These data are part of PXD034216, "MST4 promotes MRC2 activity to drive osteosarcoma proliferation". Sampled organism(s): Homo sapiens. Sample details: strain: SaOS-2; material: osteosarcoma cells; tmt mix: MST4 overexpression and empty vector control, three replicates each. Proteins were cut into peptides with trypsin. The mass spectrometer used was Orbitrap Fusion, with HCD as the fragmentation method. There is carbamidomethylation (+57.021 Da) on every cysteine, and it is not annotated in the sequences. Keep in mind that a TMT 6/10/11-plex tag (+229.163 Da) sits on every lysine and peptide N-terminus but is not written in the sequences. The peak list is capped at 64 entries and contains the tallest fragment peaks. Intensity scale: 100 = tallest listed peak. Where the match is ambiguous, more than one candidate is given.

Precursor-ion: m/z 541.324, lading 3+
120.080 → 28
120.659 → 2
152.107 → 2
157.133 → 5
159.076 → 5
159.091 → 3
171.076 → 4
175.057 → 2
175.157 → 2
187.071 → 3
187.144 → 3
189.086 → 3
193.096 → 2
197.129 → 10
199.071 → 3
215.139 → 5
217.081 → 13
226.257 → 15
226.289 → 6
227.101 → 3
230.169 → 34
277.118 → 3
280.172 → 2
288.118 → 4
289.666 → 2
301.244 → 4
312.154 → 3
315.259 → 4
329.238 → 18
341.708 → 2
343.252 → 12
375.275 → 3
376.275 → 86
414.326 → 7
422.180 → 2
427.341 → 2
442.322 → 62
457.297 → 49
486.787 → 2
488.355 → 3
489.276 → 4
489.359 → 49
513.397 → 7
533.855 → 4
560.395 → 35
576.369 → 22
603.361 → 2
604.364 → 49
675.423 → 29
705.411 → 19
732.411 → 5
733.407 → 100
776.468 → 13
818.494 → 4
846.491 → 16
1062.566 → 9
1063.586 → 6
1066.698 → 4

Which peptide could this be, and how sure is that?
LNFELTDALK
Confidence: very strong, 99%

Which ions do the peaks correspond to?
- 120.080: imm(F)
- 159.076: int DA-CO
- 187.071: int DA
- 187.144: int LT-CO
- 189.086: int TD-CO
- 197.129: int LT-H2O
- 199.071: int TD-H2O
- 215.139: int LT
- 217.081: int TD
- 230.169: whole tag
- 277.118: int FE
- 288.118: int TDA
- 315.259: a1+
- 343.252: b1+
- 376.275: y1+
- 457.297: b2+
- 489.359: y2+
- 560.395: y3+
- 576.369: a3+
- 604.364: b3+
- 675.423: y4+
- 705.411: a4+
- 733.407: b4+
- 776.468: y5+
- 818.494: a5+
- 846.491: b5+
- 1062.566: b7+

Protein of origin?
Carnitine O-palmitoyltransferase 2, mitochondrial (CPT2, P23786), residues 415 to 424.

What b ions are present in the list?
b1, b2, b3, b4, b5 and b7.

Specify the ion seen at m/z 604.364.
The signal at m/z 604.364 is annotated b3+: the first 3 residues (LNF), charge 1+.